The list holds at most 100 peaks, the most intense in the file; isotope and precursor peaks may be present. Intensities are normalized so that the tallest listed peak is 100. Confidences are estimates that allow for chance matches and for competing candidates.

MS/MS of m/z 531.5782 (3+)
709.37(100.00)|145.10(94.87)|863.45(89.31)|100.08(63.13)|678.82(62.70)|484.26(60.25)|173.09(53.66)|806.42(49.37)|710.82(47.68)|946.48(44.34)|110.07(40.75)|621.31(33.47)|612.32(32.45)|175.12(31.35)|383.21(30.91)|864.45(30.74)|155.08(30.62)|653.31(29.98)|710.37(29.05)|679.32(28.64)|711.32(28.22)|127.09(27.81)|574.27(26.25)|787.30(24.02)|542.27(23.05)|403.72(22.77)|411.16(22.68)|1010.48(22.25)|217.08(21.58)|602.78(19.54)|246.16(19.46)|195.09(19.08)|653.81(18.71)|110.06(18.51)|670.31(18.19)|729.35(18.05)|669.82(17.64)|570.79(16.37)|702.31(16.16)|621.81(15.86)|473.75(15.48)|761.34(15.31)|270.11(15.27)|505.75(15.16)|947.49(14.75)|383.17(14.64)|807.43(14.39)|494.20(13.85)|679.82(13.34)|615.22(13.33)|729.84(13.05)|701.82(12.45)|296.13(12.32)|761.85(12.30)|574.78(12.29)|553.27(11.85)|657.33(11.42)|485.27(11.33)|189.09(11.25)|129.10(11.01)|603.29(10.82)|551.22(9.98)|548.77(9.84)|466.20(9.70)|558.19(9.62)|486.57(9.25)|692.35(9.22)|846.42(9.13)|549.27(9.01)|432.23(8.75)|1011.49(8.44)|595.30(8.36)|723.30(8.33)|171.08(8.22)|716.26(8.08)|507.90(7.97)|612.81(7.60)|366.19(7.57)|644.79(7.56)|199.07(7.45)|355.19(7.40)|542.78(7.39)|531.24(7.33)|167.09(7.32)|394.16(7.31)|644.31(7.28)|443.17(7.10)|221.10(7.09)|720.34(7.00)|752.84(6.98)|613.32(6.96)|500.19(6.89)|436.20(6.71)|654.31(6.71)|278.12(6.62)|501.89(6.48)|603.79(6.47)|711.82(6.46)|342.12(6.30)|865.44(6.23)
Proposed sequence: ATDTGHM(ox)GPPQTHAR (99%)
PTMs: oxidation on M7
Precursor error: -2.1 ppm
Share of listed intensity explained: 80%
Protein match: Protein prune homolog 2 (PRUNE2, Q8WUY3)
Protein's organism: Homo sapiens
Precursor neutral mass: 1591.713 Da
What each peak is:
709.37 y6
145.10 a2
863.45 y8
678.82 y13-CH4SO^2
484.26 y4
173.09 b2
806.42 y7
710.82 y13^2
946.48 y9-CH4SO
110.07 immonium H
621.31 y12-CH4SO^2
612.32 y5
175.12 y1
383.21 y3
864.45 y8+i
155.08 b2-H2O
653.31 y12^2
710.37 y6+i
679.32 y13-CH4SO^2+i
711.32 y13^2+i
574.27 y10^2
787.30 b8
542.27 y10-CH4SO^2
403.72 y7^2
411.16 internal DTGH
1010.48 y9
217.08 internal TD
602.78 y11^2
246.16 y2
195.09 internal GH
653.81 y12^2+i
729.35 y14-CH4SO^2
570.79 y11-CH4SO^2
702.31 y13-NH3^2
621.81 y12-CH4SO^2+i
473.75 y9-CH4SO^2
761.34 y14^2
270.11 b3-H2O
505.75 y9^2
947.49 y9-CH4SO+i
807.43 y7+i
679.82 y13-CH4SO^2+2i
729.84 y14-CH4SO^2+i
701.82 y13-H2O^2
296.13 internal TGH
761.85 y14^2+i
574.78 y10^2+i
485.27 y4+i
189.09 internal TD-CO
692.35 y6-NH3
846.42 y8-NH3
432.23 y8^2
1011.49 y9+i
595.30 y5-NH3
507.90 y14^3
366.19 y3-NH3
644.79 y12-NH3^2
199.07 internal TD-H2O
355.19 y6^2
542.78 y10-CH4SO^2+i
167.09 internal GH-CO
394.16 b8^2
644.31 y12-H2O^2
752.84 y14-NH3^2
613.32 y5+i
278.12 internal TGH-H2O
711.82 y13^2+2i
342.12 internal GHM(ox)

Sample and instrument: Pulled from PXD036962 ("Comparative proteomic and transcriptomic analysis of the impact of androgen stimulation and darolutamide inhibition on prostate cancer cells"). The sample was obtained from Homo sapiens. Recorded for this sample: strain: VCaP; material: prostate cancer cell line. The peptides result from digestion with trypsin. Instrument: Q Exactive Plus (fragmentation by HCD).